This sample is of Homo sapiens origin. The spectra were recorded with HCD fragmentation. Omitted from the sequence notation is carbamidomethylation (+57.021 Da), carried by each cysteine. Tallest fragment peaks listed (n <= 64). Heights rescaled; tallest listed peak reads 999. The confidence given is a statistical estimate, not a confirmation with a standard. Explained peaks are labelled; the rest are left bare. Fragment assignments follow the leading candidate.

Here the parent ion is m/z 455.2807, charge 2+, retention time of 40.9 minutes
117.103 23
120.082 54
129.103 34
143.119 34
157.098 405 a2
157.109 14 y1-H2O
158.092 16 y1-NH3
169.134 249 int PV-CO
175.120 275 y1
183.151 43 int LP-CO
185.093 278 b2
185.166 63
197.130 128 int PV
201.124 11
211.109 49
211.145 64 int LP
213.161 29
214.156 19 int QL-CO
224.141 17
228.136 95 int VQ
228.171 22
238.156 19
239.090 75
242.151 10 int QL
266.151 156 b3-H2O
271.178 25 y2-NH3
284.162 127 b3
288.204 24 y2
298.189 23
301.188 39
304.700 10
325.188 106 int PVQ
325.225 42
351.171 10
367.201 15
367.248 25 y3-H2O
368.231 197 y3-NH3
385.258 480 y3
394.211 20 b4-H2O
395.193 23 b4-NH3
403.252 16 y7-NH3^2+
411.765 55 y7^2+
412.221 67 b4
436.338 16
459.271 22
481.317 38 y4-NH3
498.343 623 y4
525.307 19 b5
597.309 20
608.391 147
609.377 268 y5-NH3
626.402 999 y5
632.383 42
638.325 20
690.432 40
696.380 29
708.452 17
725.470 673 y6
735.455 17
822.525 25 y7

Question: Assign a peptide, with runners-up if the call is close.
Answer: SPVQLPLR (0.99)

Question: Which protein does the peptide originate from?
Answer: Spindle and centriole-associated protein 1 (SPICE1, Q8N0Z3), residues 764 to 771.

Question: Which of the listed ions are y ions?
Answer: y1, y2, y3, y4, y5, y6 and y7.

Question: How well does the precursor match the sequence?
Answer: Calculated m/z 455.2795 implies an error of +2.7 ppm.